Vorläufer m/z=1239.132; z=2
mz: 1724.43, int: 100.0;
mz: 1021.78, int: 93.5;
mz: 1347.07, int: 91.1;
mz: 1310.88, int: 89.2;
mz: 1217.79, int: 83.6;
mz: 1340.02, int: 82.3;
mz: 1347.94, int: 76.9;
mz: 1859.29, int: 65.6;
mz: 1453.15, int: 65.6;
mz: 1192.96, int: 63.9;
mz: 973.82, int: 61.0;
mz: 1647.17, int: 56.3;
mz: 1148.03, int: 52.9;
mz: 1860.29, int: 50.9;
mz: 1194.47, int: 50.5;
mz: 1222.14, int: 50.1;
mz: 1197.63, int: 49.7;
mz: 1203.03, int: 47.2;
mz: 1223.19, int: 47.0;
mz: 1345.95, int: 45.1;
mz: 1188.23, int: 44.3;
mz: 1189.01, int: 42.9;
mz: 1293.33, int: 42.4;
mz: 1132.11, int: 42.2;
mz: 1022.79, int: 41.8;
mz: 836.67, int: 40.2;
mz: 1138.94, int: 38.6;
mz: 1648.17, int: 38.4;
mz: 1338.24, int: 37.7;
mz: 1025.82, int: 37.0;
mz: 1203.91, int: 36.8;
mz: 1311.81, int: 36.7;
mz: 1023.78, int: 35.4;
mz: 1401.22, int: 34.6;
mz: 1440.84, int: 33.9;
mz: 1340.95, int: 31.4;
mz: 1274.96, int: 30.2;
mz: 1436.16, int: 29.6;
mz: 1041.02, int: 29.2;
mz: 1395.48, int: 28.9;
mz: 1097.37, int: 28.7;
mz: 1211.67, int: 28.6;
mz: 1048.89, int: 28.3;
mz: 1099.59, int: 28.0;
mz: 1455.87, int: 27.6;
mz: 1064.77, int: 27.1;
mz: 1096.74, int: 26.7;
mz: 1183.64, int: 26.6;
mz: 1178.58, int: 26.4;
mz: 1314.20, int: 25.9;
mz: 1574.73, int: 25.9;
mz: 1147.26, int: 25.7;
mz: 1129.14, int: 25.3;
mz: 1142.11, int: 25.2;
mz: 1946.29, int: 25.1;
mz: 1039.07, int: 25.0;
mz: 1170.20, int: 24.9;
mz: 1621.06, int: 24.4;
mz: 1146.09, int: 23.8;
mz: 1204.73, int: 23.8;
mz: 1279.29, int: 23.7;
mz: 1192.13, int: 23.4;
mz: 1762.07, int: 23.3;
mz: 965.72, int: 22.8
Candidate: AITVFSPDGHLFQVEYAQEAVR
How sure: firm
Chemical formula: C113H169N29O34
Monoisotopic mass: 2476.2387 Da
Intensity explained: 30%
Backbone bonds with an ion: 12 of 21
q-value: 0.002
Protein match: Proteasome subunit alpha type (SELMODRAFT_145179, D8QYL1)
Taxon: Selaginella moellendorffii
Measured neutral mass: 2476.249 Da
Order not fixed by the main ion series: A1-I2, V4-F5, G9-H10, Y16-R22
Fragment assignments:
m/z 836.67: y7
m/z 965.72: y8
m/z 1064.77: y9
m/z 1192.96: y10
m/z 1340.02: y11
m/z 1453.15: y12
m/z 1647.17: y14
m/z 1762.07: y15
m/z 1859.29: y16
m/z 1946.29: y17
m/z 973.82: y17^2
m/z 1096.74: y19^2
m/z 1147.26: y20^2
m/z 1025.82: b10
m/z 1138.94: b11
m/z 1436.16: y12-17
m/z 1340.95: y11+i
m/z 1648.17: y14+i
m/z 1860.29: y16+i

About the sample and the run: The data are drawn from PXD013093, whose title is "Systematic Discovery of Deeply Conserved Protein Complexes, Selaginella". The sample originates from Selaginella moellendorffii. Conditions of this sample: run type: fraction series; material: green tissue; extract: native protein extract, size exclusion chromatography; fraction: SEC fraction 12. Protein digestion was performed with trypsin. Instrument = Orbitrap Fusion Lumos. Fragment tolerance: 0.5 m/z.